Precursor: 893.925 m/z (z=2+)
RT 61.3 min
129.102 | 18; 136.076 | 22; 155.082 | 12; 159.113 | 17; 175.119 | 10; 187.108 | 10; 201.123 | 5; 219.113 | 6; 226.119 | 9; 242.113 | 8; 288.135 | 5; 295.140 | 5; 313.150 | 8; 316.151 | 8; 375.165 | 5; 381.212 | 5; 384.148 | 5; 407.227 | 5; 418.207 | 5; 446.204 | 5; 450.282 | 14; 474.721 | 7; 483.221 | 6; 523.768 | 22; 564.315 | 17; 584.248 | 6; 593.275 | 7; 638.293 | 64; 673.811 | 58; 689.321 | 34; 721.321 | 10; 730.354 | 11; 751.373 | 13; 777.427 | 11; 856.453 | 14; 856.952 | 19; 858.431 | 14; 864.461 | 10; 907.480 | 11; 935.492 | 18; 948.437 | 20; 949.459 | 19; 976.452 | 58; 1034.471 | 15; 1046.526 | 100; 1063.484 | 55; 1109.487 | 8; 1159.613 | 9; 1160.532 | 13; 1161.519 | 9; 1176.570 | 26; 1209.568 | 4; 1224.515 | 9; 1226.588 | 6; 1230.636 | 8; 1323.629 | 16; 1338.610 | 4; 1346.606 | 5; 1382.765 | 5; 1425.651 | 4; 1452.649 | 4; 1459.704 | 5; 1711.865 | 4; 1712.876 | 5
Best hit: FASGTFLSPSASVQECR 0.90
Mods: none
Theoretical neutral mass: 1785.8356 Da
Matched intensity: 20%
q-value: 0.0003
Source protein: Nuclear pore complex protein Nup98-Nup96 (Nup98, Q6PFD9)
Position in protein: 1052-1068
Taxon: Mus musculus
Residues whose order the peaks leave open: F1-A2, S3-T5, P9-C16
Identified fragments:
129.102 | 18 (?); 136.076 | 22 (?); 155.082 | 12 (?); 159.113 | 17 (?); 175.119 | 10 (y1); 187.108 | 10 (?); 201.123 | 5 (?); 219.113 | 6 (b2); 226.119 | 9 (?); 242.113 | 8 (?); 288.135 | 5 (b3-H2O); 295.140 | 5 (?); 313.150 | 8 (?); 316.151 | 8 (?); 375.165 | 5 (?); 381.212 | 5 (?); 384.148 | 5 (?); 407.227 | 5 (?); 418.207 | 5 (?); 446.204 | 5 (b5-H2O); 450.282 | 14 (?); 474.721 | 7 (?); 483.221 | 6 (?); 523.768 | 22 (?); 564.315 | 17 (?); 584.248 | 6 (?); 593.275 | 7 (b6-H2O); 638.293 | 64 (?); 673.811 | 58 (?); 689.321 | 34 (?); 721.321 | 10 (?); 730.354 | 11 (?); 751.373 | 13 (?); 777.427 | 11 (?); 856.453 | 14 (?); 856.952 | 19 (?); 858.431 | 14 (?); 864.461 | 10 (?); 907.480 | 11 (?); 935.492 | 18 (?); 948.437 | 20 (?); 949.459 | 19 (?); 976.452 | 58 (y9); 1034.471 | 15 (?); 1046.526 | 100 (?); 1063.484 | 55 (y10); 1109.487 | 8 (?); 1159.613 | 9 (?); 1160.532 | 13 (?); 1161.519 | 9 (?); 1176.570 | 26 (y11); 1209.568 | 4 (?); 1224.515 | 9 (?); 1226.588 | 6 (?); 1230.636 | 8 (?); 1323.629 | 16 (y12); 1338.610 | 4 (?); 1346.606 | 5 (?); 1382.765 | 5 (?); 1425.651 | 4 (?); 1452.649 | 4 (?); 1459.704 | 5 (?); 1711.865 | 4 (?); 1712.876 | 5 (?)

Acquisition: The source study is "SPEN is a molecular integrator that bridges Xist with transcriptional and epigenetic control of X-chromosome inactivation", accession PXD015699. Species of origin: Mus musculus. Conditions of this sample: material: nuclear extract; extract: GFP-trap immunoprecipitate. Digest: trypsin. Instrument: Q Exactive HF-X; fragmentation: HCD.